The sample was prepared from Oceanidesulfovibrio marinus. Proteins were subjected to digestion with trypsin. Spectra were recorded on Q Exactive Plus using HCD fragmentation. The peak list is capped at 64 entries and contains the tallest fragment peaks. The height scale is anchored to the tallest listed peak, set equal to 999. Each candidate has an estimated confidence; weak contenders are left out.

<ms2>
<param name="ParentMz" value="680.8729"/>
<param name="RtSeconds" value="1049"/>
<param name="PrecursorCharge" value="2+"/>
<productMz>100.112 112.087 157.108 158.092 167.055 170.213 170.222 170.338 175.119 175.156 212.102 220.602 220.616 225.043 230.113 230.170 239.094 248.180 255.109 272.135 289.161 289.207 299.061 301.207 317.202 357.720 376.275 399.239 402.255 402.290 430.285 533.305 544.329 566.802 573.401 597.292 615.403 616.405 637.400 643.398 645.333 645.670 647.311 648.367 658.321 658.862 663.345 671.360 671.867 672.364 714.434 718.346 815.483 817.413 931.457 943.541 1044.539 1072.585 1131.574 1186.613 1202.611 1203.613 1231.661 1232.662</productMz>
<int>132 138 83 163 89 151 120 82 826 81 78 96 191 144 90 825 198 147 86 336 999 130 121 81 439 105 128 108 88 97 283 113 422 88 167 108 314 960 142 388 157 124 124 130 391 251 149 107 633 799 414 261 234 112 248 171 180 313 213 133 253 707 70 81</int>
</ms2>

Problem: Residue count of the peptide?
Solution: 10 amino acid residues.

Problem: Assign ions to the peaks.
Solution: 175.12 y1; 289.16 y2; 647.31 y5; 718.35 y6; 817.41 y7; 931.46 y8; 1044.54 y9; 317.20 b1; 430.29 b2; 544.33 b3; 643.40 b4; 714.43 b5; 815.48 b6; 943.54 b7; 1072.59 b8; 157.11 y1-H2O; 158.09 y1-NH3; 272.14 y2-NH3; 289.21 a1; 402.29 a2; 615.40 a4; 671.87 p-H2O^2; 672.36 p-NH3^2; 212.10 internal TQ-H2O; 230.11 internal TQ; 112.09 immonium R-NH3; 230.17 cleaved tag

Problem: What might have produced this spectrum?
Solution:
- [TMT6plex]-SLNVATQENR 99%

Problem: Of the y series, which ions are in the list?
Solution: y1, y2, y5, y6, y7, y8 and y9.

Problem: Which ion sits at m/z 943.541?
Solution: m/z 943.541 is assigned as b7, that is, the first 7 residues (SLNVATQ), charge 1+.

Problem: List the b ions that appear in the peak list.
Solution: b1, b2, b3, b4, b5, b6, b7 and b8.